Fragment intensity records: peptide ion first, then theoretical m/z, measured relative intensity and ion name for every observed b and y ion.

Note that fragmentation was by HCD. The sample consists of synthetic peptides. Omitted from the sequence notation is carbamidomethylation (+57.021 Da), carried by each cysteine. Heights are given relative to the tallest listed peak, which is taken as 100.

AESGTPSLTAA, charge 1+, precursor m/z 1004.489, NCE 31
559.309 = 100 = y6
446.188 = 20 = b5
201.087 = 13 = b2
375.224 = 8 = y4
288.119 = 7 = b3
262.140 = 7 = y3
743.357 = 6 = b8
630.273 = 6 = b7
844.405 = 5 = b9
660.356 = 4 = y7
161.092 = 4 = y2
462.256 = 3 = y5
915.442 = 3 = b10

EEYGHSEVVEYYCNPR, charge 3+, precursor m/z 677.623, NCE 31
709.309 = 100 = y5
546.245 = 90 = y4
872.372 = 86 = y6
1001.415 = 66 = y7
931.379 = 53 = b8
832.311 = 24 = b7
1030.448 = 23 = b9
1159.490 = 22 = b10
272.172 = 20 = y2
386.215 = 19 = y3
355.158 = 14 = y5²⁺
1100.483 = 11 = y8
436.690 = 8 = y6²⁺
703.268 = 7 = b6
616.236 = 6 = b5
1322.554 = 5 = b11
466.193 = 5 = b8²⁺
259.092 = 5 = b2
175.119 = 2 = y1
1199.551 = 2 = y9
580.249 = 2 = b10²⁺
416.659 = 1 = b7²⁺

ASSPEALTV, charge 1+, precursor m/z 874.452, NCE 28
629.350 = 100 = y6
656.325 = 69 = b7
543.241 = 60 = b6
472.204 = 31 = b5
757.373 = 30 = b8
716.383 = 17 = y7
219.134 = 12 = y2
403.255 = 4 = y4
343.161 = 3 = b4
246.108 = 2 = b3
332.218 = 2 = y3
159.076 = 1 = b2

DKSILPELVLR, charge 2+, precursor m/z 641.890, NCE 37
726.451 = 100 = y6
1039.651 = 53 = y9
839.535 = 45 = y7
952.619 = 23 = y8
244.129 = 22 = b2
331.161 = 14 = b3
500.355 = 13 = y4
175.119 = 12 = y1
444.245 = 8 = b4
557.329 = 3 = b5
629.398 = 3 = y5
363.729 = 2 = y6²⁺
288.203 = 2 = y2
387.271 = 2 = y3
584.377 = 1 = y10²⁺
279.168 = 1 = b5²⁺
896.509 = 1 = b8
783.425 = 1 = b7
420.271 = 1 = y7²⁺

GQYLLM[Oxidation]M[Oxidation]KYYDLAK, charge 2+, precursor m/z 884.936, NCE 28
349.151 = 100 = b3
186.087 = 94 = b2
1194.553 = 54 = y9
792.396 = 53 = y12²⁺
218.150 = 53 = y2
462.235 = 50 = b4
331.234 = 42 = y3
147.113 = 39 = y1
1307.637 = 36 = y10
654.322 = 27 = y10²⁺
710.864 = 27 = y11²⁺
719.823 = 26 = b11²⁺
811.883 = 22 = b13²⁺
609.324 = 22 = y5
1438.638 = 21 = b11
772.388 = 21 = y6
575.319 = 20 = b5

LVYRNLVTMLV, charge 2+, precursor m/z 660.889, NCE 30
1090.608 = 100 = b9
959.567 = 66 = b8
231.170 = 49 = y2
858.520 = 41 = b7
480.287 = 28 = b8²⁺
759.451 = 13 = b6
1203.692 = 11 = b10
213.160 = 8 = b2
1108.618 = 7 = y9
118.086 = 6 = y1
545.807 = 6 = b9²⁺
429.763 = 6 = b7²⁺
380.229 = 5 = b6²⁺
646.367 = 5 = b5
362.211 = 5 = y3
463.258 = 4 = y4
532.324 = 3 = b4
473.281 = 3 = y8²⁺
602.350 = 1 = b10²⁺
945.555 = 1 = y8